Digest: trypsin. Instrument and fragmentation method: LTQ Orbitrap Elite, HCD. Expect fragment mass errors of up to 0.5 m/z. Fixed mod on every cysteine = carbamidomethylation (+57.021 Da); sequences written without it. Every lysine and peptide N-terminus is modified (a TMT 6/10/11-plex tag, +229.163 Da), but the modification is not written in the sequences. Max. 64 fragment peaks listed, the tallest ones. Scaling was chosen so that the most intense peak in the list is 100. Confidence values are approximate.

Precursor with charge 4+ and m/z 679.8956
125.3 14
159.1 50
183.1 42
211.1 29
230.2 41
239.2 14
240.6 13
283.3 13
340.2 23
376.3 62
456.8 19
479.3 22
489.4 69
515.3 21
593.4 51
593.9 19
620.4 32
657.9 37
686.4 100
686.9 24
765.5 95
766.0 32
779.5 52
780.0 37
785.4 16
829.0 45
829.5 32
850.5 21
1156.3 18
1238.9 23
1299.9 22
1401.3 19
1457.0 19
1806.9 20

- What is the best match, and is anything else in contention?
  {"EQIKLDEGWVPLETMIK": "99%"}

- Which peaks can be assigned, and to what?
  b8++ at 686.4; y2+ at 489.4; y1+ at 376.3; b9++ at 779.5; b6++ at 593.4; immonium W at 159.1; b10++ at 829.0; b7++ at 657.9; y3+ at 620.4; b4++ at 479.3; y5+ at 850.5

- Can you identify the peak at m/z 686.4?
  m/z 686.4 corresponds to b8++, i.e. the first 8 residues (EQIKLDEG), charge 2+.